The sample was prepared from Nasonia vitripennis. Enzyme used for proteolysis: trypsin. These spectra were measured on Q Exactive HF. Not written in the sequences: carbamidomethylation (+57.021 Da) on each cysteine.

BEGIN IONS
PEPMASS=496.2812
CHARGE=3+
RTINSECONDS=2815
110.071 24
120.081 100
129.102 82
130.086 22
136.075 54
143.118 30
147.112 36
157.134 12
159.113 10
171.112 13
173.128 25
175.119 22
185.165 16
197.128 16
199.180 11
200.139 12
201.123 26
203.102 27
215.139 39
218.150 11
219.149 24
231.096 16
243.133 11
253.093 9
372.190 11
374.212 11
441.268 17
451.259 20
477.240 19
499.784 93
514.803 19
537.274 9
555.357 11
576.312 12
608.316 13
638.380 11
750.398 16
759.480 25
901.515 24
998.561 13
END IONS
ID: ELFVPPTRVETAK (prob. 0.90)
Modified residues: none
Chemical formula: C68H111N17O20
Precursor mass error: +1.8 ppm
Explained intensity: 59%
Bonds covered: 5 of 12
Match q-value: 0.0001
Protein match: Uncharacterized protein (100115439, A0A7M7M7Q0)
Location: 291-303
Organism: Nasonia vitripennis
Residues the ladder does not order: E1-L2, F3-V4, P6-T11
Fragment annotation:
120.081  imm F
129.102  y1-18
130.086  y1-17
147.112  y1
197.128  internal VP
200.139  y2-18
201.123  y2-17
203.102  internal ET-28
215.139  a2
218.150  y2
231.096  internal ET
243.133  b2
372.190  b3-18
451.259  y8^2
499.784  y9^2
576.312  b10-17^2
901.515  y8
998.561  y9